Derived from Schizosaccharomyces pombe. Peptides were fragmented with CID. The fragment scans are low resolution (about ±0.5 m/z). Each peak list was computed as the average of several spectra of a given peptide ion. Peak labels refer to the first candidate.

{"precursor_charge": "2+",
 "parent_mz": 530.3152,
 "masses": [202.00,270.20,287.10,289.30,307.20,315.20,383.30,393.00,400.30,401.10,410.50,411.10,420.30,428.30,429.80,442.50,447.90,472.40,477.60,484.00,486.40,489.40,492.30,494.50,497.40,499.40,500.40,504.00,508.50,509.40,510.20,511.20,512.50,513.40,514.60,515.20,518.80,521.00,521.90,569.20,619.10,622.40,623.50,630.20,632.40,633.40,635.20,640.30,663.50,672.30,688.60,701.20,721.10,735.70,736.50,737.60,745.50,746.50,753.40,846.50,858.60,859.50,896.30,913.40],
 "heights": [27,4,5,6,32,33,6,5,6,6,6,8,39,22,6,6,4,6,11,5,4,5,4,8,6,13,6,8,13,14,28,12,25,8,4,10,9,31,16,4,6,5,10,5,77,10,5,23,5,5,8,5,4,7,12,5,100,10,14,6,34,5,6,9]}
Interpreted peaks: 307.20 y2, 420.30 y3, 632.40 y5, 745.50 y6, 858.60 y7, 429.80 y7²⁺, 202.00 b2, 315.20 b3, 428.30 b4, 640.30 b6, 753.40 b7, 913.40 b8, 509.40 b5-H2O, 622.40 b6-H2O, 623.50 b6-NH3, 736.50 b7-NH3, 400.30 a4, 499.40 a5, 521.00 prec-H2O²⁺, 633.40 y5 13C, 737.60 b7-NH3 13C, 746.50 y6 13C, 859.50 y7 13C
Peptide matches:
  SNILVLLC[Carbamidomethyl]K - 0.99
Mods: carbamidomethylation on C8
Chemical formula: C47H86N12O13S
Calculated monoisotopic mass: 1058.6158 Da
Explained intensity: 63%
Backbone bonds with an ion: 6 of 8
Protein match: U3 small nucleolar RNA-associated protein 20 (utp20, O60055)
Protein positions: 1247-1255
Stretches of unproven order: S1-N2, V5-L6